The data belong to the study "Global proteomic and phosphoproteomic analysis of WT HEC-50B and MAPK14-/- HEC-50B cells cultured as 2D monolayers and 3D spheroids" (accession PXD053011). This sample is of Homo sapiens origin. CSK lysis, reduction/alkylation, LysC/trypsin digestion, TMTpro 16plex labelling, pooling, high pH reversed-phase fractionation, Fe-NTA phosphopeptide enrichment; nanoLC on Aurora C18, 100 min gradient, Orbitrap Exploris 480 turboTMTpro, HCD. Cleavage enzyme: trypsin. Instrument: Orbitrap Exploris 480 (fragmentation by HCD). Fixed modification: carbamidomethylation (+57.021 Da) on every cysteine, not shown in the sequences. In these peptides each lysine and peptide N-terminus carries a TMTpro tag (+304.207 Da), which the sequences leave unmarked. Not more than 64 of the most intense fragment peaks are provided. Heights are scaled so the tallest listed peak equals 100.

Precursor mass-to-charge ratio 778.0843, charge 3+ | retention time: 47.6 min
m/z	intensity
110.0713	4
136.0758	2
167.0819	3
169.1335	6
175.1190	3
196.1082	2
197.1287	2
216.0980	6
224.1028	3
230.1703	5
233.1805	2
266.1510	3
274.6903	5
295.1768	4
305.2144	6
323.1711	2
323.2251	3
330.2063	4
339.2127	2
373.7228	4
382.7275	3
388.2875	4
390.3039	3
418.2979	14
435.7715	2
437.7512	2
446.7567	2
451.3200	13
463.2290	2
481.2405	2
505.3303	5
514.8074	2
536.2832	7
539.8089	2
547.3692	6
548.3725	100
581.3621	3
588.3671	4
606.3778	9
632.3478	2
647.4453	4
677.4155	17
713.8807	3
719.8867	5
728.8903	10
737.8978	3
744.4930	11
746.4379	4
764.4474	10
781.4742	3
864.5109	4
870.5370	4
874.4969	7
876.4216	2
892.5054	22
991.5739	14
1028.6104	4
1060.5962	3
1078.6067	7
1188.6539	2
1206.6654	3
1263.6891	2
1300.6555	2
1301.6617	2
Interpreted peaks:
| m/z | ion |
|---|---|
| 548.37 | y2 |
| 892.51 | b6 |
| 677.42 | b4 |
| 991.57 | b7 |
| 418.30 | b1 |
| 451.32 | y1 |
| 744.49 | y4 |
| 764.45 | b5 |
| 606.38 | b3 |
| 874.50 | b6-18 |
| 1078.61 | b8 |
| 216.10 | int. SQ |
| 169.13 | int. PV-28 |
| 305.21 | cleaved tag |
| 274.69 | y2^2 |
| 505.33 | b2 |
| 647.45 | y3 |
| 870.54 | y6-98 |
| 746.44 | b5-18 |
| 588.37 | b3-18 |
| 864.51 | a6 |
| 1028.61 | y8-98 |
| 1060.60 | b8-18 |
| 1206.67 | b9 |
| 390.30 | a1 |
| 1188.65 | b9-18 |
| 435.77 | y6-98^2 |
| 1263.69 | b10 |
| 514.81 | y8-98^2 |
| 197.13 | int. PV |
Potential peptides:
1. ISTASQVSQGTGS[Phospho]PVPK - very high, 98%
Modifications: phosphorylation on S13
Formula: C85[13C]14H169N22[15N]4O35P
Error: -0.9 ppm
Share of listed intensity explained: 73%
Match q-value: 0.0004
From protein: YEATS domain-containing protein 2 (YEATS2, Q9ULM3)
Protein positions: 524-540
Organism: Homo sapiens